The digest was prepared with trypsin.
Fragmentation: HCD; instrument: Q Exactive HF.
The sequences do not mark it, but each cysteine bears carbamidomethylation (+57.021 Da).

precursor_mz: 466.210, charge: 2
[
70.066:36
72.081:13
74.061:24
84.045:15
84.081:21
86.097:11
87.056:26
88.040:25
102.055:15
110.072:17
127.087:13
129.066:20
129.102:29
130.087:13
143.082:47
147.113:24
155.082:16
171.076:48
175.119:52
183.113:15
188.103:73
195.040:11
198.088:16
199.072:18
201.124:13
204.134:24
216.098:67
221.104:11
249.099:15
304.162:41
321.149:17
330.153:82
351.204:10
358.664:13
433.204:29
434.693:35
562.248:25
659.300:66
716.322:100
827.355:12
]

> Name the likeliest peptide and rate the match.
NTGPEEER (0.99)

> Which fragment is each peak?
y6	716.322
y5(2+)	330.153
a2	188.103
b2	216.098
y5	659.300
y1	175.119
y2	304.162
Imm-P	70.066
y3	433.204
a1	87.056
y4	562.248
Imm-T	74.061
b2-17	199.072
y5-18(2+)	321.149
GP internal	155.082
b2-18	198.088
Imm-E	102.055
Imm-E-18	84.045
y6(2+)	358.664
GP-28 internal	127.087

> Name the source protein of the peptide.
Ribonucleoside-diphosphate reductase large subunit (rnr-1, Q03604, Caenorhabditis elegans), residues 323 to 330.